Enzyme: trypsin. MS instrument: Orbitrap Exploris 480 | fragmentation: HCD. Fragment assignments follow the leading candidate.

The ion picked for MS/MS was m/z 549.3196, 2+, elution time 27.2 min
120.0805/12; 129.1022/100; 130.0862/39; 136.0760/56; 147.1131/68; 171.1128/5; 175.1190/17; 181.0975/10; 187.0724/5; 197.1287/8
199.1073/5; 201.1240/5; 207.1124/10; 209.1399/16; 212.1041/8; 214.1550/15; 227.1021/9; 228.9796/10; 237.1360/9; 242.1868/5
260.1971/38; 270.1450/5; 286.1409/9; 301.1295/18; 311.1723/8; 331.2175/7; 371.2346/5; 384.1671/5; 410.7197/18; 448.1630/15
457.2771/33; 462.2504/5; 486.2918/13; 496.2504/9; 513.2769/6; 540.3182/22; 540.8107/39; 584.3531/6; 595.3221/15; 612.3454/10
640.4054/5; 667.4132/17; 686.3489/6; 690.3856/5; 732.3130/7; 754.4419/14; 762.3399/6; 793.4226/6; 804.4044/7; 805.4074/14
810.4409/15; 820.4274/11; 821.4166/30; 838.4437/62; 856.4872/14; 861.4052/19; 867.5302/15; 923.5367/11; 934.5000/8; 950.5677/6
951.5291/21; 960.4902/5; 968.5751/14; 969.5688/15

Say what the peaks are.
y1 at 147.1131, y2 at 260.1971, y4 at 486.2918, y6++ at 371.2346, y7 at 856.4872, y8 at 969.5688, b4 at 513.2769, b5 at 612.3454, b7 at 838.4437, b8 at 951.5291, y1-H2O at 129.1022, y1-NH3 at 130.0862, y2-H2O at 242.1868, b4-NH3 at 496.2504, b5-NH3 at 595.3221, b7-H2O at 820.4274, b7-NH3 at 821.4166, b7-H2O++ at 410.7197, b8-NH3 at 934.5000, a2 at 214.1550, a5 at 584.3531, a7 at 810.4409, a8 at 923.5367, precursor-H2O++ at 540.3182, precursor-NH3++ at 540.8107, VP internal at 197.1287, PE-CO internal at 199.1073, PE internal at 227.1021

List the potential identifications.
QIDRVPELK, 99%
Probably mixed in: KTLSPLPNVK [z=2] - y4 at 457.2771, b6 at 640.4054, y6 at 667.4132, y7 at 754.4419, y8 at 867.5302, b9 at 950.5677, y9 at 968.5751